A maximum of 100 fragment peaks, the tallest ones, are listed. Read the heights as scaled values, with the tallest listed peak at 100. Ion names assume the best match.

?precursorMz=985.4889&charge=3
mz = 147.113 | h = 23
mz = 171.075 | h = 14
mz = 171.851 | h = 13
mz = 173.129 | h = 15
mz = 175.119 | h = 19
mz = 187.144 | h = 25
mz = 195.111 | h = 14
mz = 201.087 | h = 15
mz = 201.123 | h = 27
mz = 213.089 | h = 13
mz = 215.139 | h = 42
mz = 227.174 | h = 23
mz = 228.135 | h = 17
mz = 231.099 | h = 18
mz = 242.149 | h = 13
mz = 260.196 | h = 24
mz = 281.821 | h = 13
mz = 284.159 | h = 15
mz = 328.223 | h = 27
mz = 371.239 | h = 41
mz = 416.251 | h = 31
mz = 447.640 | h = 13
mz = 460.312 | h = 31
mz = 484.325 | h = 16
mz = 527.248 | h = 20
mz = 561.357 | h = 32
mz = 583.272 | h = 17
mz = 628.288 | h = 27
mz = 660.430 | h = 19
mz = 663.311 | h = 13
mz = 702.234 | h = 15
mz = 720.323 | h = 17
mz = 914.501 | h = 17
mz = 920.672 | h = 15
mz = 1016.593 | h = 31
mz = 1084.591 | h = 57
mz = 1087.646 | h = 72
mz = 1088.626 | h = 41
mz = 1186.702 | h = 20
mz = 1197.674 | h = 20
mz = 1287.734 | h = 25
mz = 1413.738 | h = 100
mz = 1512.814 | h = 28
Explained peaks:
  147.113 y1
  260.196 y2
  187.144 y3(2+)
  460.312 y4
  561.357 y5
  660.430 y6
  1016.593 y9
  1087.646 y10
  1186.702 y11
  1287.734 y12
  527.248 b6-H2O
  628.288 b7-H2O
Assignment: LGTSDATGSLQGDSM[+15.9949]TETVAENIVTSILK (90%)
PTMs: oxidation on M15
Elemental formula: C122H208N32O50S
Calculated mass: 2953.4438 Da
Matched intensity: 32%
Bonds covered: 10 of 28
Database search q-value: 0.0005
Protein match: Synemin (SYNM, O15061)
Residues: 620-648
Residues the ladder does not order: L1-E17, E21-I23

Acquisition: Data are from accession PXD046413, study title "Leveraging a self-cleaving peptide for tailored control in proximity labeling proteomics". Origin (species): Homo sapiens. Sample conditions: material: cells; extract: streptavidin pull-down of biotinylated proteins. Proteolysis was carried out with trypsin. The peptides were measured on Q Exactive HF. The peak lists were processed by MaxQuant, which moves fragments of known charge to their 1+ m/z.